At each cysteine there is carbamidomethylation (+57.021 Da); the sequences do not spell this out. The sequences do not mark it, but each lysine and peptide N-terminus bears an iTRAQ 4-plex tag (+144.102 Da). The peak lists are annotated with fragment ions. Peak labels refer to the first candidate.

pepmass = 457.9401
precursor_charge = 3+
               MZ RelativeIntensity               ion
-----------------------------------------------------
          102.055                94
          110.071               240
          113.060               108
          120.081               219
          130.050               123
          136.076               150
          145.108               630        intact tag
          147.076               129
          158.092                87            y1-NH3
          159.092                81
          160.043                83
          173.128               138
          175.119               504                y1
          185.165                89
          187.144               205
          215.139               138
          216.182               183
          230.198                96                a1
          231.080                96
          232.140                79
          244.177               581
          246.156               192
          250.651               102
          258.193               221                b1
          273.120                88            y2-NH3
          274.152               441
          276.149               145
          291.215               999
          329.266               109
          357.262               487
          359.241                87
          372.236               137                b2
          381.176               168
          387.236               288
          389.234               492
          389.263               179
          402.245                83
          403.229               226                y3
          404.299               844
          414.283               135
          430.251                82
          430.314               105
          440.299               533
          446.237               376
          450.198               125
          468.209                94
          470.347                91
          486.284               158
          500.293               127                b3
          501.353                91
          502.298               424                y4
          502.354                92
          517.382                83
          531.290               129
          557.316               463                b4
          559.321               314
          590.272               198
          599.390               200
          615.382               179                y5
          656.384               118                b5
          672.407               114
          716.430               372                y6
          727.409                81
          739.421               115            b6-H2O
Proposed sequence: LNQGVTLVLDR - secure
Modified residues: only the fixed ones; Chemical formula: C57[13C]3H106N17[15N]O18; Calculated mass: 1370.8003 Da; Cleavages seen: 9 of 10; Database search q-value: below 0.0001

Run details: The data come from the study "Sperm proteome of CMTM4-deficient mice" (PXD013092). Material from Mus musculus was analysed. The sample: material: sperm; itraq mix: Cmtm4 knockout and wild type. enzyme=trypsin. Source instrument: Q Exactive.